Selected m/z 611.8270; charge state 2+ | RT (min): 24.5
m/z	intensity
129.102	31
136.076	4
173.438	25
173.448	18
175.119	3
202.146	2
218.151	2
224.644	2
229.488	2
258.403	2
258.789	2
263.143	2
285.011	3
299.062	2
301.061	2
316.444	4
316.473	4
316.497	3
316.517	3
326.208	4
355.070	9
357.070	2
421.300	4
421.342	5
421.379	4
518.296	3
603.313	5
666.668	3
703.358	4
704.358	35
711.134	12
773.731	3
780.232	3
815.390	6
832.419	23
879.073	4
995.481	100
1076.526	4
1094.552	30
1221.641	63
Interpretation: KVYQGEITER
Confidence in the match: 0.99
Formula: C53H87N15O18
Theoretical neutral mass: 1221.6354 Da
Precursor error: +3.3 ppm
Backbone bonds with an ion: 6 of 9
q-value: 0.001
Stretches of unproven order: G5-E6, I7-E9
Assignments:
imm Y 136.076
y1 175.119
y4 518.296
precursor-17^2+ 603.313
y6 704.358
y7-17 815.390
y7 832.419
y8 995.481
y9 1094.552

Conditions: Source organism: Homo sapiens. Protease digestion: not performed. Acquisition instrument: Orbitrap Fusion.